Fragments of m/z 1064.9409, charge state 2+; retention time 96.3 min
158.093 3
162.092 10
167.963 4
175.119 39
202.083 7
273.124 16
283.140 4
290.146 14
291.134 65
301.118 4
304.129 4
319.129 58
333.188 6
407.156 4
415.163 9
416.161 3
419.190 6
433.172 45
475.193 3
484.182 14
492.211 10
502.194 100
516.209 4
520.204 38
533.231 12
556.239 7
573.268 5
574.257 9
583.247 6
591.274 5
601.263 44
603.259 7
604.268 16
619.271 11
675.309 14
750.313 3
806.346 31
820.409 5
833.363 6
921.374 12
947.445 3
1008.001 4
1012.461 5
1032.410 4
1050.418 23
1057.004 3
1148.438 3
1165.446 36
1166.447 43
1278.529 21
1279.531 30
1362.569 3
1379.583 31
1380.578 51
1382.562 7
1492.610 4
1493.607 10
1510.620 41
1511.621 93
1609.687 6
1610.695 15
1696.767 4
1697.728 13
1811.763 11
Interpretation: (+26.02)-EYNSVMTLDEDMAANEDR [0.90]
PTMs: an acetaldehyde adduct on the N-terminus | Share of listed intensity explained: 74%
Assigned peaks:
175.119,y1
290.146,y2
419.190,y3
533.231,y4
604.268,y5
675.309,y6
806.346,y7
921.374,y8
1050.418,y9
1165.446,y10
1278.529,y11
1379.583,y12
1510.620,y13
1609.687,y14
319.129,b2
433.172,b3
520.204,b4
619.271,b5
750.313,b6
158.093,y1-NH3
516.209,y4-NH3
1032.410,y9-H2O
1492.610,y13-H2O
301.118,b2-H2O
415.163,b3-H2O
502.194,b4-H2O
601.263,b5-H2O
291.134,a2
492.211,a4
591.274,a5
202.083,internal-NS
1166.447,y10 isotope
1279.531,y11 isotope
1380.578,y12 isotope

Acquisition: The specimen is from Bombyx mori. The proteins underwent trypsin digestion. Precursors were fragmented using HCD; instrument: Orbitrap Exploris 480.